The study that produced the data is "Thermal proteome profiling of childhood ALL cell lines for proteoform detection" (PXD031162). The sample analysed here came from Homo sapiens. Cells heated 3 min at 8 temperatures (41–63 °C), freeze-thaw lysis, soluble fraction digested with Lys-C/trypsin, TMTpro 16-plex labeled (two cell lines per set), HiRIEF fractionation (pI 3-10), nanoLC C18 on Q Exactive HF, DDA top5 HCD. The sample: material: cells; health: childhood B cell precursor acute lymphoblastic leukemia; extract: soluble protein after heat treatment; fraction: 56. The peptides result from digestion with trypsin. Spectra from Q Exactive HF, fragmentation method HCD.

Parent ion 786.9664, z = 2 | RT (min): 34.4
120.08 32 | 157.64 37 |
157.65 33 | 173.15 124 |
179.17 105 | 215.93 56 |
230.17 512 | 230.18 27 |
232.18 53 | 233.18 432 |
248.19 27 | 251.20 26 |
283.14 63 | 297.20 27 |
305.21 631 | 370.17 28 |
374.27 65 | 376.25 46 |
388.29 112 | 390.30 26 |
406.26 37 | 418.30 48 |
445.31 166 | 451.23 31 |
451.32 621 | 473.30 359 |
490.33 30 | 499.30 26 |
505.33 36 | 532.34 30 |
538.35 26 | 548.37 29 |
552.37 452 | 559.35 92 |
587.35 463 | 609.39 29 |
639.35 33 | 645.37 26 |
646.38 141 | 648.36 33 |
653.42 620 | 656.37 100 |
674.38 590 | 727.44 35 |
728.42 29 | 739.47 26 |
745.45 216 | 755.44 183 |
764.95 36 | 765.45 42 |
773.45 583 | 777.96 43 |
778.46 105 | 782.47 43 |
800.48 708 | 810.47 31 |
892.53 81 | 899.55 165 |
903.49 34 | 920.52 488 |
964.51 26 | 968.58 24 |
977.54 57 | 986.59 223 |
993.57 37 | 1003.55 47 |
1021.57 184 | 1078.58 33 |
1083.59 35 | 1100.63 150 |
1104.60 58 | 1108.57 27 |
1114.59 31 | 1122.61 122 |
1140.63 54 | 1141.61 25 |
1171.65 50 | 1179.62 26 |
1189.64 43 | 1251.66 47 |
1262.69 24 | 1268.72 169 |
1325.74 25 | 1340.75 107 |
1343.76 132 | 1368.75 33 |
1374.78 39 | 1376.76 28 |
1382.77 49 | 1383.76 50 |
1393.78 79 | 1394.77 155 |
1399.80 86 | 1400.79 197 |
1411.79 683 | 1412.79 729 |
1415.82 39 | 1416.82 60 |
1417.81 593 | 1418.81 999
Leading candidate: [+304.2071]-PANSVFTTK[+304.2071] - secure
Modifications: a TMTpro tag on the N-terminus and a TMTpro tag on K9
Molecular formula: C59[13C]14H119N13[15N]4O20
Bond coverage: 7 of 8
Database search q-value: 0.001
Taxon: Homo sapiens
Annotated peaks:
- 120.08: imm F
- 305.21: cleaved tag
- 374.27: a1
- 445.31: a2
- 451.32: y1
- 473.30: b2
- 552.37: y2
- 559.35: a3
- 587.35: b3
- 646.38: a4
- 653.42: y3
- 656.37: b4-H2O
- 674.38: b4
- 745.45: a5
- 755.44: b5-H2O
- 773.45: b5
- 777.96: precursor-H2O^2
- 778.46: precursor-NH3^2
- 782.47: y4-H2O
- 800.48: y4
- 892.53: a6
- 899.55: y5
- 903.49: b6-NH3
- 920.52: b6
- 968.58: y6-H2O
- 986.59: y6
- 993.57: a7
- 1003.55: b7-H2O
- 1021.57: b7
- 1100.63: y7
- 1104.60: b8-H2O
- 1122.61: b8